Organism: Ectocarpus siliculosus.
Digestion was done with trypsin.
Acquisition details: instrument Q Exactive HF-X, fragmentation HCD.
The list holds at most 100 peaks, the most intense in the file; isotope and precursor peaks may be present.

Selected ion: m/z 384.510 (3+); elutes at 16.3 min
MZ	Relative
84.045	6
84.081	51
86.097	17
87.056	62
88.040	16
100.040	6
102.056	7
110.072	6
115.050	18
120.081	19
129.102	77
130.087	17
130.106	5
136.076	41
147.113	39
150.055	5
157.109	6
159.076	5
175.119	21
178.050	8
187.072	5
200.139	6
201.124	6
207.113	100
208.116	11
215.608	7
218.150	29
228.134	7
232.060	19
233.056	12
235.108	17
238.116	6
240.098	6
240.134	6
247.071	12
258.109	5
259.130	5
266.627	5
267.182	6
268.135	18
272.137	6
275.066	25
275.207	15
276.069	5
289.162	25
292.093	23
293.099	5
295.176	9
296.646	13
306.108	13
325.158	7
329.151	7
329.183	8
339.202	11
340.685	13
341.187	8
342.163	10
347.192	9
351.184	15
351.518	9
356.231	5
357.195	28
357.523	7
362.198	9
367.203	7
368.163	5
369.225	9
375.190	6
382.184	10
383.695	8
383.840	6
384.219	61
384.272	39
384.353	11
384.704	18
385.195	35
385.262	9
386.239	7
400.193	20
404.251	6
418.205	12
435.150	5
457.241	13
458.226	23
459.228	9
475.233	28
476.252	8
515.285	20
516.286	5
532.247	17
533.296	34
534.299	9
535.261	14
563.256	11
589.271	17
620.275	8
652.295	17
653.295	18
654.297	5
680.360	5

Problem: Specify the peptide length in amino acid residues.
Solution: 11 residues long.

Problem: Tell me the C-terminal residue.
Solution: Arginine, R.

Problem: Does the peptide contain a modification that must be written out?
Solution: No, none to report.

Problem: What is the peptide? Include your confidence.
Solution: ERGGYGGGENR
Estimated confidence: 0.99

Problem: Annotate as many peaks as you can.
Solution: 175.119 y1 | 289.162 y2 | 418.205 y3 | 238.116 y4(2+) | 532.247 y5 | 266.627 y5(2+) | 589.271 y6 | 400.193 b4 | 563.256 b5 | 620.275 b6 | 157.109 y1-H2O | 272.137 y2-NH3 | 325.158 b3-H2O | 382.184 b4-H2O | 102.056 a1 | 535.261 a5 | 84.045 immonium E-H2O | 87.056 immonium N | 136.076 immonium Y

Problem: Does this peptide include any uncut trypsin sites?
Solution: The sequence shows 1: after R2.

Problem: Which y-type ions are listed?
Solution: y1, y2, y3, y4, y5 and y6.

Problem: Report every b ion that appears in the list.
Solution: b4, b5 and b6.

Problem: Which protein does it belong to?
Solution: Hyaluronan/mRNA-binding protein domain-containing protein (Esi_0378_0023, D7FZM3), residues 106 to 116.